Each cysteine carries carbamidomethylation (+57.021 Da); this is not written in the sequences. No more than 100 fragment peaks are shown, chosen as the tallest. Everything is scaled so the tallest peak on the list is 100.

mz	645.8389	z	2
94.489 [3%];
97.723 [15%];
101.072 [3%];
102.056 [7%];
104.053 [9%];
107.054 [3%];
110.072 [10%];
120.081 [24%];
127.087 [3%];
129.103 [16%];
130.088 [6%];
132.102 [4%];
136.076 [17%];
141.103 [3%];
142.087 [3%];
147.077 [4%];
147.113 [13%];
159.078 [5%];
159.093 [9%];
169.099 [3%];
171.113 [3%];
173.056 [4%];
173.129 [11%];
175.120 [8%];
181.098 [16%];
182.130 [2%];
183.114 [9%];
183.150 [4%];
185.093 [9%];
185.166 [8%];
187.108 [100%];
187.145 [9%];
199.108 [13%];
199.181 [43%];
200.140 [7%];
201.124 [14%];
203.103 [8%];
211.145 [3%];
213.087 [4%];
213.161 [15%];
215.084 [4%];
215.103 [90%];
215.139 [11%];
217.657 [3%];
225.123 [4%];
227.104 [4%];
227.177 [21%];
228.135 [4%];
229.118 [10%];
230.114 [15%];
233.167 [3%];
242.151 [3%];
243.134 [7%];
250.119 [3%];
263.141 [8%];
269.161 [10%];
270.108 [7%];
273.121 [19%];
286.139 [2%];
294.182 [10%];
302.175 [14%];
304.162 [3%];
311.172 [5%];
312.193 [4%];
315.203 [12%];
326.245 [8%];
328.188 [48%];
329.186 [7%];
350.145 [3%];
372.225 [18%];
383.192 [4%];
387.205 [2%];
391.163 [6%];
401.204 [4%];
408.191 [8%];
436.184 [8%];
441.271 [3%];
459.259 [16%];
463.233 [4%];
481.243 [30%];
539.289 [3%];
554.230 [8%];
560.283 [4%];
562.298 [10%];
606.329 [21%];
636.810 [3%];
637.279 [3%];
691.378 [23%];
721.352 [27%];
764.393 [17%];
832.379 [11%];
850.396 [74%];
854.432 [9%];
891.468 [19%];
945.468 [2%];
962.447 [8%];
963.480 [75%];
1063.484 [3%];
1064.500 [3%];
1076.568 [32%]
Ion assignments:
y1 +K: 147.113
y3 +PA: 315.203
y4 +G: 372.225
y5 +S: 459.259
y6 +F: 606.329
y7 +D: 721.352
y8 +E: 850.396
y9 +I: 963.480
y10 +I: 1076.568
b2 +DV: 215.103
b3 +I: 328.188
b4 +I: 441.271
y1-18: 129.103
y1-17: 130.088
y2-18: 200.140
y2-17: 201.124
y8-18: 832.379
y9-18: 945.468
a2: 187.108
PA-28 internal: 141.103
PA internal: 169.099
VI-28 internal: 185.166
II-28 internal: 199.181
VI internal: 213.161
IE-28 internal: 215.139
IE-18 internal: 225.123
II internal: 227.177
IE internal: 243.134
VII internal: 326.245
imm E: 102.056
imm F: 120.081
Best match: DVIIEDFSGPAK
ID confidence: 0.99
Molecular formula: C58H91N13O20 | Precursor mass error: +10.0 ppm | Intensity explained: 59% | Protein match: Uricase (NEMVEDRAFT_v1g175574, A7SYI1) | Order not shown by the fragments: D1-V2, P10-A11

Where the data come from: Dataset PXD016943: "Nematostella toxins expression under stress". The sample comes from Nematostella vectensis. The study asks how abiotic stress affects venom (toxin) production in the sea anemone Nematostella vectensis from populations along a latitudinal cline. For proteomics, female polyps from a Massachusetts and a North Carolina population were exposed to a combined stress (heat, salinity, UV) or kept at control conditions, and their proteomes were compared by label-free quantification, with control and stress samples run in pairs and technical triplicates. Sample conditions: material: whole polyps (3 females pooled); strain: North Carolina population; treatment: control (20 °C, normal conditions). The enzyme used for digestion was trypsin. These are HCD spectra acquired on Q Exactive.